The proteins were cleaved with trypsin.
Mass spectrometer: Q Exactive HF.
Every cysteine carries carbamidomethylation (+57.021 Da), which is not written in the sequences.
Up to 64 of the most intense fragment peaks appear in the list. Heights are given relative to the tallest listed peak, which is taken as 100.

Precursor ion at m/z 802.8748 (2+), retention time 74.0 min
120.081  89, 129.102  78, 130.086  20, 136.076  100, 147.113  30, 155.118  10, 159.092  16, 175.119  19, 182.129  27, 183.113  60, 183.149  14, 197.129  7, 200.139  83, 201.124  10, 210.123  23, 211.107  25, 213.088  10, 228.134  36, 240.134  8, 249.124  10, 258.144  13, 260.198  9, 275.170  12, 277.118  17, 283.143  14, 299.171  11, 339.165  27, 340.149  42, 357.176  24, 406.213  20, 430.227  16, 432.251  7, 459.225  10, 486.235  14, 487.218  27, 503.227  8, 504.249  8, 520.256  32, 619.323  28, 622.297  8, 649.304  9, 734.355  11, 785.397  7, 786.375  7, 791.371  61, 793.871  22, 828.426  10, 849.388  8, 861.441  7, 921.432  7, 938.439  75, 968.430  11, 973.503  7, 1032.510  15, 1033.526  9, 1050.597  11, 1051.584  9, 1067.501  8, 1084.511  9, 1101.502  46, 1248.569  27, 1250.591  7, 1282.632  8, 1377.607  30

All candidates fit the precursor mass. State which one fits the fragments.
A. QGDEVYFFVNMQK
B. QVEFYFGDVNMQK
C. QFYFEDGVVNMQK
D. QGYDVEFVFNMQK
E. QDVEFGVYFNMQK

Candidate B. How many b and y ions does each candidate match? 5 for A, 14 for B, 5 for C, 5 for D and 5 for E.

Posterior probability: 0.99
Fragment matches: 120.08 (F immonium) | 129.10 (y_1-H2O) | 130.09 (y_1-NH3) | 136.08 (Y immonium) | 147.11 (y_1) | 200.14 (a_2) | 210.12 (b_2-H2O) | 211.11 (b_2-NH3) | 228.13 (b_2) | 249.12 (internal-EF-CO) | 258.14 (y_2-NH3) | 275.17 (y_2) | 277.12 (internal-EF) | 339.17 (b_3-H2O) | 340.15 (b_3-NH3) | 357.18 (b_3) | 406.21 (y_3) | 486.24 (b_4-H2O) | 487.22 (b_4-NH3) | 503.23 (y_4-NH3) | 504.25 (b_4) | 520.26 (y_4) | 619.32 (y_5) | 734.36 (y_6) | 791.37 (y_7) | 793.87 (p-H2O++) | 938.44 (y_8) | 1101.50 (y_9) | 1248.57 (y_10) | 1377.61 (y_11)